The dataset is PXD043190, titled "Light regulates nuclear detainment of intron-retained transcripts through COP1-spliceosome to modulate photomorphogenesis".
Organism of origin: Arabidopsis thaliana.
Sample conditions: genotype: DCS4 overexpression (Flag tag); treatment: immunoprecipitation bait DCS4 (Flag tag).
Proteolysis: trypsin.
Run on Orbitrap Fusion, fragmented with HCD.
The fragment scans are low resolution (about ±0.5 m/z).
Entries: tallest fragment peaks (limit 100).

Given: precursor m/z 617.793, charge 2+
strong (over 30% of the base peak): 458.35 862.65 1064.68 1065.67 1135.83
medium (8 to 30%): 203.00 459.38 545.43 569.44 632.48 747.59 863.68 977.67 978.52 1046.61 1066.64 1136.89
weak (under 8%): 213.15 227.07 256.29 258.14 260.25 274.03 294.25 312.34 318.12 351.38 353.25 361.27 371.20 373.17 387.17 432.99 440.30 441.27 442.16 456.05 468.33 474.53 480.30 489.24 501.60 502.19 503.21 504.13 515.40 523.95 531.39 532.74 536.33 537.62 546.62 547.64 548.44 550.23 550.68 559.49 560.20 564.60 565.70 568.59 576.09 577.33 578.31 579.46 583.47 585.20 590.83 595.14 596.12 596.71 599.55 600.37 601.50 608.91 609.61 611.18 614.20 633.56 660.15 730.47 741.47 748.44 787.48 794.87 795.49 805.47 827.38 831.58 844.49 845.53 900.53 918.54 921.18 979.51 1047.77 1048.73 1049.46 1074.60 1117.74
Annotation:
m/z 260.25: y2 +LK
m/z 458.35: y4 +PT
m/z 545.43: y5 +S
m/z 632.48: y6 +S
m/z 747.59: y7 +D
m/z 862.65: y8 +D
m/z 977.67: y9 +D
m/z 1064.68: y10 +S
m/z 1135.83: y11 +A
m/z 1046.61: y10-H2O
m/z 1117.74: y11-H2O
m/z 459.38: y4 isotope
m/z 546.62: y5 isotope
m/z 633.56: y6 isotope
m/z 748.44: y7 isotope
m/z 863.68: y8 isotope
m/z 978.52: y9 isotope
m/z 1065.67: y10 isotope
m/z 1136.89: y11 isotope
Candidate sequences:
#1 VASDDDSSPTLK: 99%
Formula: C50H83N13O23; Theoretical neutral mass: 1233.5725 Da; Matched intensity: 61%; Cleavages seen: 9 of 11; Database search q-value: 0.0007; Neutral mass: 1233.571 Da